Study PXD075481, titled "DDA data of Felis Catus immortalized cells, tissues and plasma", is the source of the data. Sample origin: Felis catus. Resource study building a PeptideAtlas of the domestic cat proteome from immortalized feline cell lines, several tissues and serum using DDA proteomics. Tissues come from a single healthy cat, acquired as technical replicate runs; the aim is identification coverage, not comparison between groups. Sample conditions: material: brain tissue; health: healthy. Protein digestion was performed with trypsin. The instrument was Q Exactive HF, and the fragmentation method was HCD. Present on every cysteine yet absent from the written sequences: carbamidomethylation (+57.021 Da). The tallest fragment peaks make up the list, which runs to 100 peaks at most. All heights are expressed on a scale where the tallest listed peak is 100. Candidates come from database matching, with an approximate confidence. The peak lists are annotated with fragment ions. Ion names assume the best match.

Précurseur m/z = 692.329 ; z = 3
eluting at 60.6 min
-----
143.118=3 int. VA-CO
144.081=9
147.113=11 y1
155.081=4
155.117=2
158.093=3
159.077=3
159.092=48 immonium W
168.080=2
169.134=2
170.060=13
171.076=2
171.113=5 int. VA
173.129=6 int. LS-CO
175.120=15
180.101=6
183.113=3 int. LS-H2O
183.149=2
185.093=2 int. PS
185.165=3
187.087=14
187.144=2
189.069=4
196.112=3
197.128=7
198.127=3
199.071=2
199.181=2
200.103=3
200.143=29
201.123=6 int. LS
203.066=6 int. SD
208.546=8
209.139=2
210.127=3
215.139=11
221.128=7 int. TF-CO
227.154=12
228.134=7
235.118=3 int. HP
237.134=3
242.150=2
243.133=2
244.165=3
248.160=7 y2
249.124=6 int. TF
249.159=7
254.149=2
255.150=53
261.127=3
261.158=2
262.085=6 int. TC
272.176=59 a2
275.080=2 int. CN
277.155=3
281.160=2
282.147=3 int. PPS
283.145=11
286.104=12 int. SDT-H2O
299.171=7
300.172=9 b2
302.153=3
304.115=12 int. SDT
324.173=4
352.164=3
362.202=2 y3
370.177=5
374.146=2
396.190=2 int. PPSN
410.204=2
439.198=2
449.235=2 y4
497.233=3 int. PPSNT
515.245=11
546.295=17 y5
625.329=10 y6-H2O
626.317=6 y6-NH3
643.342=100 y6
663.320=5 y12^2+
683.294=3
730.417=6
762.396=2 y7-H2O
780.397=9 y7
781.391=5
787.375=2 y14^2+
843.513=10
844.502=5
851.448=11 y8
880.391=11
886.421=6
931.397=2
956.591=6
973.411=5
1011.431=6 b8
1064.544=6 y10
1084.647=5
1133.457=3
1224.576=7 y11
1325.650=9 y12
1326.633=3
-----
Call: WLSDTFTCNVAHPPSNTK (0.99)
Modified residues: only the fixed ones
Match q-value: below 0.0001
Probable co-eluting peptide: QAVQILQQVTVR, charge 2, m/z 691.91; its peaks: 175.120 [y1] | 200.103 [b2] | 299.171 [b3] | 730.417 [y6] | 956.591 [y8] | 1084.647 [y9]